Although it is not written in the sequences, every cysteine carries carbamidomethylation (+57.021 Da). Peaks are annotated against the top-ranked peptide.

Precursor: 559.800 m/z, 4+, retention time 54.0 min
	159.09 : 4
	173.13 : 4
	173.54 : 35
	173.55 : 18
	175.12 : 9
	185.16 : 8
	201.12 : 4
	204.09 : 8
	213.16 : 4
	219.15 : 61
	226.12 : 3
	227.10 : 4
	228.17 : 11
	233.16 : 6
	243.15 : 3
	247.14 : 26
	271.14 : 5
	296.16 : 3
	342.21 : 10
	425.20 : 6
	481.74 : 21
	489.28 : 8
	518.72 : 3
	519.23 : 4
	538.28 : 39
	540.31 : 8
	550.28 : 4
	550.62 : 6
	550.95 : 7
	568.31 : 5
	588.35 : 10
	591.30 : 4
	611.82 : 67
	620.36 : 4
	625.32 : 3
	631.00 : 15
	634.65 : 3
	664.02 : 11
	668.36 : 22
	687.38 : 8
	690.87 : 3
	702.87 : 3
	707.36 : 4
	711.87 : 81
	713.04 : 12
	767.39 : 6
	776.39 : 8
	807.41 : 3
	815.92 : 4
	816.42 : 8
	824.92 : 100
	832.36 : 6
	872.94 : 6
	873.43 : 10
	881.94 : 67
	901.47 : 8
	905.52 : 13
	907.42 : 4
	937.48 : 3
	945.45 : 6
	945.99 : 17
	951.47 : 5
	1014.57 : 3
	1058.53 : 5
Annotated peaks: y1 (175.12), y4 (591.30), y4^2 (296.16), y6^2 (425.20), y7^2 (481.74), y8^2 (538.28), y9^2 (611.82), y10^2 (668.36), y11^2 (711.87), y12^2 (776.39), y13^2 (824.92), y13^3 (550.28), y14^2 (881.94), y15^2 (945.99), y15^3 (631.00), y16^3 (664.02), y17^3 (713.04), b2 (247.14), b5 (588.35), b8 (901.47), b9 (1014.57), y6-17 (832.36), y7-17 (945.45), y8-17 (1058.53), y11-18^2 (702.87), y12-18^2 (767.39), y13-18^2 (815.92), y14-18^2 (872.94), y14-17^2 (873.43), y15-17^2 (937.48), a2 (219.15), internal SL-28 (173.13), internal SL (201.12), internal PE (227.10), internal VK (228.17), internal KN (243.15), internal VKN (342.21), internal FVKN (489.28), y13^3+i (550.62), y13^3+2i (550.95)
Putative peptide: VFVKNPESLFLLEEMRER
Confidence: 0.99
Could also be: none
Modified residues: none
Formula: C101H162N26O29S
Calculated monoisotopic mass: 2235.1722 Da
Intensity explained: 80%
Bonds covered: 14 of 17
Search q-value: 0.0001
Protein match: Unconventional myosin-If (Myo1f, P70248)
Location: 674-691
Precursor neutral mass: 2235.171 Da

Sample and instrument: The sample material stems from Mus musculus. The sample: material: macrophage protein extract; treatment: LPS stimulation overnight; dose: 500 ng/ml LPS; extract: immunoprecipitation with biotinylated monoclonal antibody. Protein cleavage by trypsin. For these measurements the instrument was Orbitrap Fusion Lumos and fragmentation was done by HCD.